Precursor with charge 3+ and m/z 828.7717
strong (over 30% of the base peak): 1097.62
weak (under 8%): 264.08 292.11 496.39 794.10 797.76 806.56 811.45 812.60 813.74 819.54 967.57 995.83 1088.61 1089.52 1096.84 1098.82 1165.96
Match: (cam)-PHPYPALTPEQKKELSDIAHR
Confidence: 0.25
Could also be: PH(cam)PYPALTPEQKKELSDIAHR - 0.10
Observed mass: 2483.293 Da
Peak annotations, assuming the first:
264.08 → a2
292.11 → b2
496.39 → y4
811.45 → y7
1165.96 → y20^2+

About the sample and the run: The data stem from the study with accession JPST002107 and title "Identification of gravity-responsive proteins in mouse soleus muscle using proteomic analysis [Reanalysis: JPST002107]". Species of origin: Mus musculus. Protease used: trypsin. Spectra were acquired on LTQ Orbitrap Elite. Fragments were measured at unit resolution, so match them within 0.5 m/z.